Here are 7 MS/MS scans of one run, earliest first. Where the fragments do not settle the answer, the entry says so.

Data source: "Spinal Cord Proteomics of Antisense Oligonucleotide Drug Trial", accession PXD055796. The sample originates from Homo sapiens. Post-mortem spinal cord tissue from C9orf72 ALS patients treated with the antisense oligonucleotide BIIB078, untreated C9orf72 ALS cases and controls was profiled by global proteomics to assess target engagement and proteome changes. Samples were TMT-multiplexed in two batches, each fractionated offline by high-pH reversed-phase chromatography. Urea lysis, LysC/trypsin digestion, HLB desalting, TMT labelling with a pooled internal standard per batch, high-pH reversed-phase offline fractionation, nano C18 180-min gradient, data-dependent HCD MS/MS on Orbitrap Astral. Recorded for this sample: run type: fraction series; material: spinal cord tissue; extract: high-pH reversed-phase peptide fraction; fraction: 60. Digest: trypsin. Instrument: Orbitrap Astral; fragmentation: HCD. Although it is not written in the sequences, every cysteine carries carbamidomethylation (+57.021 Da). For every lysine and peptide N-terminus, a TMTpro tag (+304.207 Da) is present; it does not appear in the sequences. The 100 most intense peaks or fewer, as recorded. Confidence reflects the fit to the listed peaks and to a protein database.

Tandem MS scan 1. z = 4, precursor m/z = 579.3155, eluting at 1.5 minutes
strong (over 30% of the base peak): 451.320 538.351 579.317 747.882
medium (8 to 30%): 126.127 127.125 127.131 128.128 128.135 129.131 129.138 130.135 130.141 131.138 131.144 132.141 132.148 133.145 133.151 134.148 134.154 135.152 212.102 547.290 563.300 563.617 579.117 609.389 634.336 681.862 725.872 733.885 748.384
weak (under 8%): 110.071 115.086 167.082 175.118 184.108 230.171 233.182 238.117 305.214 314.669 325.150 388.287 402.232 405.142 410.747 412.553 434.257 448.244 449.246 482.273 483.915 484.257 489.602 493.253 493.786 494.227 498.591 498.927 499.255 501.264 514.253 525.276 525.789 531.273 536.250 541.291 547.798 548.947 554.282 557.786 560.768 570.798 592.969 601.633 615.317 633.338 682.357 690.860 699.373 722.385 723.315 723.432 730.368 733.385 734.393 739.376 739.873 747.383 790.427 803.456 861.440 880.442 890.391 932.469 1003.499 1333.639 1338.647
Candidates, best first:
  EEAPGHRPTTNPNASK (0.99)
Mods: only the fixed ones
Chemical formula: C86[13C]14H162N26[15N]4O32
Theoretical neutral mass: 2313.2323 Da
Termini: one end was not made by the enzyme
Peak labels: 110.071 (Imm-H), 126.127 (reporter), 127.125 (reporter), 127.131 (reporter), 128.128 (reporter), 128.135 (reporter), 129.131 (reporter), 129.138 (reporter), 130.135 (reporter), 130.141 (reporter), 131.138 (reporter), 131.144 (reporter), 132.141 (reporter), 132.148 (reporter), 133.145 (reporter), 133.151 (reporter), 134.148 (reporter), 134.154 (reporter), 135.152 (reporter), 184.108 (internal NP-CO), 212.102 (internal NP), 305.214 (intact tag), 402.232 (y5-NH3++), 410.747 (y5++), 434.257 (b1+), 448.244 (internal PGHR), 451.320 (y1+), 498.927 (b11+++), 531.273 (b12+++), 538.351 (y2+), 541.291 (b7++), 563.300 (b2+), 579.317 (p++++), 592.969 (b14+++), 609.389 (y3+), 634.336 (b3+), 681.862 (b10-H2O++), 690.860 (b10++), 723.432 (y4+), 739.376 (b11-NH3++), 739.873 (b11-NH3++ iso1), 747.882 (b11++), 748.384 (b11++ iso1), 803.456 (y5-NH3+), 880.442 (b14-NH3++), 932.469 (b15++)

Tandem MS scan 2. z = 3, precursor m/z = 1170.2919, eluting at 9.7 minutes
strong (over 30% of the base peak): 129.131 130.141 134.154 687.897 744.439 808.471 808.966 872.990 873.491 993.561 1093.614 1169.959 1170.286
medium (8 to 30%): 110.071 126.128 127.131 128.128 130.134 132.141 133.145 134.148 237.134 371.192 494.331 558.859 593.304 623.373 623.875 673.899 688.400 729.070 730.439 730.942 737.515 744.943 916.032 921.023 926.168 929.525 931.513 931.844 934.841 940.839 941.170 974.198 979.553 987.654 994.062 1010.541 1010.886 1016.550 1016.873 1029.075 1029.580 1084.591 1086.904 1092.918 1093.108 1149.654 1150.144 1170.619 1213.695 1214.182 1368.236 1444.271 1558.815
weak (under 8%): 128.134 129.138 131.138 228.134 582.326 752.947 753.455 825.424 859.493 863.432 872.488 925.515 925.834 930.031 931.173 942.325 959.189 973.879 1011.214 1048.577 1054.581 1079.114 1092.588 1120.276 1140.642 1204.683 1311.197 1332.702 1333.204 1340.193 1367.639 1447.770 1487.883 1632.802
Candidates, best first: unidentified

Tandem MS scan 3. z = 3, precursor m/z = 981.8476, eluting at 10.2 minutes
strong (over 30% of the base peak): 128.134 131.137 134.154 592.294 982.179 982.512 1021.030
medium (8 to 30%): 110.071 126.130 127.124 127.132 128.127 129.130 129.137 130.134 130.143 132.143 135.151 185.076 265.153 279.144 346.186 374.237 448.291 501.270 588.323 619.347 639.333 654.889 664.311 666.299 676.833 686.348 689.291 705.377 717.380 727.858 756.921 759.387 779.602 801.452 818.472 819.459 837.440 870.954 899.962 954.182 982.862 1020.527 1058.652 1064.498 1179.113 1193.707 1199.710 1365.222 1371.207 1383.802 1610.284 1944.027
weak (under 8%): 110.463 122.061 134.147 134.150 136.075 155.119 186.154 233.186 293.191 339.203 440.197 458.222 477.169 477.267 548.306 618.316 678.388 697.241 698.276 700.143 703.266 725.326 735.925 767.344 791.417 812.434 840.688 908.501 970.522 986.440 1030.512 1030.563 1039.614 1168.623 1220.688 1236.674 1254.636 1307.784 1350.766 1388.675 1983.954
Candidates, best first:
  GDDLLPAGTEDYIHIRIQ[Deamidated]QRNGR with an M+1 precursor (0.35)
  GDDLLPAGTEDYIHIRIQQ[Deamidated]RNGR with an M+1 precursor (0.35)
Peak labels under the best match: 110.071 (Imm-H), 126.130 (reporter), 127.124 (reporter), 127.132 (reporter), 128.127 (reporter), 128.134 (reporter), 129.130 (reporter), 129.137 (reporter), 130.134 (reporter), 130.143 (reporter), 131.137 (reporter), 132.143 (reporter), 134.147 (reporter), 134.150 (reporter), 134.154 (reporter), 135.151 (reporter), 136.075 (Imm-Y), 346.186 (y3+), 477.267 (b2+), 592.294 (b3+), 705.377 (b4+), 759.387 (y6+), 818.472 (b5+), 899.962 (y14++), 1388.675 (b11+)

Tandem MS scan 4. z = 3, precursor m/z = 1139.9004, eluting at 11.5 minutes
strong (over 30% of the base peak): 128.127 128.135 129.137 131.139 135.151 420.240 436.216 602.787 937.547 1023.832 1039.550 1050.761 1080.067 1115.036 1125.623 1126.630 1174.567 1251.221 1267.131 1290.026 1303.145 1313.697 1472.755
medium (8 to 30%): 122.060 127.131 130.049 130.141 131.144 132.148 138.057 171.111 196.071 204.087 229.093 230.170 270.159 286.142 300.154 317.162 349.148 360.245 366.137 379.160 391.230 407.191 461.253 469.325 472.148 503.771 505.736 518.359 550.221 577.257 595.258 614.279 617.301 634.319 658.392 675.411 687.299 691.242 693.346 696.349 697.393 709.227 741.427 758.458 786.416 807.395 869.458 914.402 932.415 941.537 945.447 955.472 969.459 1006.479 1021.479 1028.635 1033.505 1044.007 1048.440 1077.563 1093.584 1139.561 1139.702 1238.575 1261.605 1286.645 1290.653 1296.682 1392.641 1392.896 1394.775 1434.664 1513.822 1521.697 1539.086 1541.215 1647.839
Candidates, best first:
  DPSSNDINGGMEPTPSTVSTPSPSADLLGLR with an M+1 precursor (0.90)
Mods: only the fixed ones
Chemical formula: C137[13C]7H235N37[15N]2O54S
Theoretical neutral mass: 3415.6738 Da
Peak labels: 127.131 (reporter), 128.127 (reporter), 128.135 (reporter), 129.137 (reporter), 130.141 (reporter), 131.139 (reporter), 131.144 (reporter), 132.148 (reporter), 135.151 (reporter), 420.240 (b1+), 941.537 (y9+), 1033.505 (b7+), 1125.623 (y11+), 1126.630 (y11+ iso1), 1139.561 (p+++), 1261.605 (b10+), 1296.682 (y13-NH3+), 1313.697 (y13+), 1392.641 (b11+), 1394.775 (y14-H2O+), 1513.822 (y15+), 1521.697 (b12+)

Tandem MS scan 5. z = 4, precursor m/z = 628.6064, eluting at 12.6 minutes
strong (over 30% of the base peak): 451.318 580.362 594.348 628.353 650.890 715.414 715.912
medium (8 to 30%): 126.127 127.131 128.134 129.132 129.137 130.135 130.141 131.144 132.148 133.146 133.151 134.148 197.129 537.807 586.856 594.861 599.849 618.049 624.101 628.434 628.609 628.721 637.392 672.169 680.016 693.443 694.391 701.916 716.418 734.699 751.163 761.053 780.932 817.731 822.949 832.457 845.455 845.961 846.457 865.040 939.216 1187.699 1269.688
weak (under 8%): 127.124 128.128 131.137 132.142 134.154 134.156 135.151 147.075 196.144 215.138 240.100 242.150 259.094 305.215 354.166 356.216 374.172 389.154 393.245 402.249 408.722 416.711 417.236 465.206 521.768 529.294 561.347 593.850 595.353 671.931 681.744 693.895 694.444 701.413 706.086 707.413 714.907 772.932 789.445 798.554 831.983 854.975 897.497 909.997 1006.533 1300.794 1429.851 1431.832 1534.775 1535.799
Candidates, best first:
  EREELLLLEMEQLEK with an M+1 precursor (0.98)
Mods: only the fixed ones
Chemical formula: C98[13C]14H190N22[15N]4O35S
Theoretical neutral mass: 2509.3959 Da
Peak labels: 126.127 (reporter), 127.124 (reporter), 127.131 (reporter), 128.128 (reporter), 128.134 (reporter), 129.132 (reporter), 129.137 (reporter), 130.135 (reporter), 130.141 (reporter), 131.137 (reporter), 131.144 (reporter), 132.142 (reporter), 132.148 (reporter), 133.146 (reporter), 133.151 (reporter), 134.148 (reporter), 134.154 (reporter), 134.156 (reporter), 135.151 (reporter), 242.150 (internal QL), 305.215 (intact tag), 356.216 (internal ELL), 374.172 (internal LEM), 402.249 (y4-H2O++), 451.318 (y1+), 529.294 (b6-NH3++), 537.807 (b6++), 580.362 (y2+), 594.348 (b7++), 624.101 (p-NH3++++), 628.353 (p++++), 628.609 (p++++ iso1), 650.890 (b8++), 693.443 (y3+), 694.444 (y3+ iso1), 715.414 (b9++), 715.912 (b9++ iso1), 716.418 (b9++ iso2), 780.932 (b10++), 831.983 (y11++), 845.455 (b11++), 845.961 (b11++ iso1), 846.457 (b11++ iso2), 1187.699 (b7+)

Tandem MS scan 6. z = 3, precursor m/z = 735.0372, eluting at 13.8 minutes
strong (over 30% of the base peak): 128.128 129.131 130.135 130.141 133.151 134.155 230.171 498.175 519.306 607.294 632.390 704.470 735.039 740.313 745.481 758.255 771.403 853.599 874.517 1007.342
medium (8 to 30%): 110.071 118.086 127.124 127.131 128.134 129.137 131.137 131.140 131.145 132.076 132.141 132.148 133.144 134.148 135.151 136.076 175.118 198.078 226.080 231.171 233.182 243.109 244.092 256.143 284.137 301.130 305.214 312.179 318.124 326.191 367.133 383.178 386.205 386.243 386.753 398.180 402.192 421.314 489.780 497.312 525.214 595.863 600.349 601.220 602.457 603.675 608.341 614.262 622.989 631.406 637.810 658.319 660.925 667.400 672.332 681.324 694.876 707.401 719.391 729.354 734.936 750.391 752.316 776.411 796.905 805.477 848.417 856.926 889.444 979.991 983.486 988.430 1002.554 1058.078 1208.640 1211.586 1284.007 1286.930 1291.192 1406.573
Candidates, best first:
  VDILENQVMDNHMELV (0.99)
Mods: only the fixed ones
Chemical formula: C88[13C]7H156N22[15N]2O31S2
Theoretical neutral mass: 2202.0985 Da
Termini: one end was not made by the enzyme
Peak labels: 110.071 (Imm-H), 118.086 (y1+), 127.124 (reporter), 127.131 (reporter), 128.128 (reporter), 128.134 (reporter), 129.131 (reporter), 129.137 (reporter), 130.135 (reporter), 130.141 (reporter), 131.137 (reporter), 131.140 (reporter), 131.145 (reporter), 132.141 (reporter), 132.148 (reporter), 133.144 (reporter), 133.151 (reporter), 134.148 (reporter), 134.155 (reporter), 135.151 (reporter), 231.171 (y2+), 305.214 (intact tag), 367.133 (internal DNH), 498.175 (internal MDNH), 519.306 (b2+), 632.390 (b3+), 729.354 (p-NH3+++), 735.039 (p+++), 745.481 (b4+), 848.417 (b12-NH3++), 856.926 (b12++), 874.517 (b5+), 988.430 (y8+)

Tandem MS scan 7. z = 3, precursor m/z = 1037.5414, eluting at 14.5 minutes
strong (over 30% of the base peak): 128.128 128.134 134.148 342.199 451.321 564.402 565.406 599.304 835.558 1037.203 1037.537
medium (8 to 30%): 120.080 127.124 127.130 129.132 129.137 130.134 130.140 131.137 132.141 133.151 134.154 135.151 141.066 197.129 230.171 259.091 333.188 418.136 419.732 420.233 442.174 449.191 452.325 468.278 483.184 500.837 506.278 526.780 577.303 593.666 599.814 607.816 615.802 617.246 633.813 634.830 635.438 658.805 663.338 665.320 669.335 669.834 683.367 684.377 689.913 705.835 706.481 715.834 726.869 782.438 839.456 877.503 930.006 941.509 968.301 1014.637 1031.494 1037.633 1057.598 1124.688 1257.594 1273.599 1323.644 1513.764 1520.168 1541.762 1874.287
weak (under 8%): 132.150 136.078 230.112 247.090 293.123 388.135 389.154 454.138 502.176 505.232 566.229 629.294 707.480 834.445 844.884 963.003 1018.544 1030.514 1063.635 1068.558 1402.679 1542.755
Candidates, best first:
  YSQVGTQECAIVEFEEVEAAIK with an M+2 precursor (0.99)
Mods: only the fixed ones
Chemical formula: C125[13C]14H220N28[15N]4O45S
Theoretical neutral mass: 3107.5982 Da
Peak labels: 120.080 (Imm-F), 127.124 (reporter), 127.130 (reporter), 128.128 (reporter), 128.134 (reporter), 129.132 (reporter), 129.137 (reporter), 130.134 (reporter), 130.140 (reporter), 131.137 (reporter), 132.141 (reporter), 132.150 (reporter), 133.151 (reporter), 134.148 (reporter), 134.154 (reporter), 135.151 (reporter), 136.078 (Imm-Y), 418.136 (internal QEC), 451.321 (y1+), 452.325 (y1+ iso1), 468.278 (b1+), 505.232 (internal VEFE), 564.402 (y2+), 565.406 (y2+ iso1), 635.438 (y3+), 683.367 (b3+), 706.481 (y4+), 707.480 (y4+ iso1), 782.438 (b4+), 839.456 (b5+), 1063.635 (y7+), 1068.558 (b7+), 1513.764 (a11+), 1541.762 (b11+), 1542.755 (b11+ iso1)